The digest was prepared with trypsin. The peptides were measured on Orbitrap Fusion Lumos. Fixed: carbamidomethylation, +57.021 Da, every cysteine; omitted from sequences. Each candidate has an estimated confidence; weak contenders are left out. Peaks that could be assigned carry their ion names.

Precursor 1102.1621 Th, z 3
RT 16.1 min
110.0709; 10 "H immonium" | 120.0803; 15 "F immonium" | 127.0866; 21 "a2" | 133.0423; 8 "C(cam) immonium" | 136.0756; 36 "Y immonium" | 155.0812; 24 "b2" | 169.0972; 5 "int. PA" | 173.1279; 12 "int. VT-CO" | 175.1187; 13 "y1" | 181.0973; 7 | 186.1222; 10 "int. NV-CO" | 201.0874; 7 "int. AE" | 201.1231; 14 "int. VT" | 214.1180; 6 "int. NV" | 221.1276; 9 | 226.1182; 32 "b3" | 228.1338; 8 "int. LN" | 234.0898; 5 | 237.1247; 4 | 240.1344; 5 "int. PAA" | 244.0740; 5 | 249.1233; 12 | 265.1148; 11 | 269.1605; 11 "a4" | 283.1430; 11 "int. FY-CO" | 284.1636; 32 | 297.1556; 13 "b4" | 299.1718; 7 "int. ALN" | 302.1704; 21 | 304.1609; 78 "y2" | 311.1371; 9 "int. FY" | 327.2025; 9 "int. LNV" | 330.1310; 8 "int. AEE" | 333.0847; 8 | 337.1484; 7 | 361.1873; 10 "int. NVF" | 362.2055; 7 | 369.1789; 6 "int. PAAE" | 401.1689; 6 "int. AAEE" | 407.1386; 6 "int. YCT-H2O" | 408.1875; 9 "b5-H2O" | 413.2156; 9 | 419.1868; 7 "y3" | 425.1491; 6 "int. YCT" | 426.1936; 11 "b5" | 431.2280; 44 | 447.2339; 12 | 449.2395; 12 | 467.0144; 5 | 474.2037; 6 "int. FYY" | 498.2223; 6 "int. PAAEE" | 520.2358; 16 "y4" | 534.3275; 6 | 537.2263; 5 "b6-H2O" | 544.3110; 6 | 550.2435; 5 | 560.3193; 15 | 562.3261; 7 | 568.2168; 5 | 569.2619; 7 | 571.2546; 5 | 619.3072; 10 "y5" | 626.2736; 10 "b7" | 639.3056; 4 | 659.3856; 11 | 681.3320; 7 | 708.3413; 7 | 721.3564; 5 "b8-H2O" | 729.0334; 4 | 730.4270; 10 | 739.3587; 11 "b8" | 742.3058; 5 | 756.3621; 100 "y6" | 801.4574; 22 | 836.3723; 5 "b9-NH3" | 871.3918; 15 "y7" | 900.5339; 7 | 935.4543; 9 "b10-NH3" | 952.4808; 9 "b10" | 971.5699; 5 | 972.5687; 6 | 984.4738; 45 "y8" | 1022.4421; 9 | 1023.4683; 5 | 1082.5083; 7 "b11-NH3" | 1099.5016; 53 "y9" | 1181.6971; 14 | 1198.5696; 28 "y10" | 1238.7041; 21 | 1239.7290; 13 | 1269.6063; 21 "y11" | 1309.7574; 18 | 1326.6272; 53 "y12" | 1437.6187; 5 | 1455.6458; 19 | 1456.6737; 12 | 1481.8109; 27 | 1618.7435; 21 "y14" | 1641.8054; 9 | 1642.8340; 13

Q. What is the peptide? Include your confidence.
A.
1) GPAAEEALNVFYYCTYEGAVDLDHVTDER - near certain

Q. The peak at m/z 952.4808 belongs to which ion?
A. The m/z 952.4808 peak is b10, meaning the first 10 residues (GPAAEEALNV), charge 1+.

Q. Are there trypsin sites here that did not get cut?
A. No.

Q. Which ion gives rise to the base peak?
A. At m/z 756.3621 the ion is y6, which denotes the last 6 residues (HVTDER), charge 1+.

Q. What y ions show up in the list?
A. y1, y2, y3, y4, y5, y6, y7, y8, y9, y10, y11, y12 and y14.